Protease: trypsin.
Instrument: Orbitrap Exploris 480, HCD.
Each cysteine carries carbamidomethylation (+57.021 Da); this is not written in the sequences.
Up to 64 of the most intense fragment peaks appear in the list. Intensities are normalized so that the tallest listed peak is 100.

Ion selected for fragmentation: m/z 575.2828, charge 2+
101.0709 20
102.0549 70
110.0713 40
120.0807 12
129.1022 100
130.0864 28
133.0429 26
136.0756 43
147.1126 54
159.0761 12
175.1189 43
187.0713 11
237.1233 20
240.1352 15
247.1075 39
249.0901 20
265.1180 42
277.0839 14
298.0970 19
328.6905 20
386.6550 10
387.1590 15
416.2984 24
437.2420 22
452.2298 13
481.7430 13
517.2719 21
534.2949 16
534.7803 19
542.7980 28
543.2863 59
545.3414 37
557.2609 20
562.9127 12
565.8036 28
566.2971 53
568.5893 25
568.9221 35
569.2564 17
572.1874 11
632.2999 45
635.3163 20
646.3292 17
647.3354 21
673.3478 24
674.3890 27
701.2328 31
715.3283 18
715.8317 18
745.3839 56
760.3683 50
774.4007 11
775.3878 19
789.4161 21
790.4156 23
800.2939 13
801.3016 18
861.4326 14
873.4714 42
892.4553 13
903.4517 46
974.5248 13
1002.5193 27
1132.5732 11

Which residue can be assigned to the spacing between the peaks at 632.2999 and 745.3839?
They sit 113.0840 apart, and that matches leucine or isoleucine (L/I) (residue mass 113.0841).

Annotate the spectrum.
175.12 y1 +R, 517.27 y4 +NLD, 632.30 y5 +D, 745.38 y6 +I, 873.47 y7 +K, 437.24 y7²⁺, 1002.52 y8 +E, 277.08 b2 +M[+15.9949]E, 249.09 a2, 102.05 imm E

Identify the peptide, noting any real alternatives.
M[+15.9949]EKIDNLDR
Match confidence: very high, 99%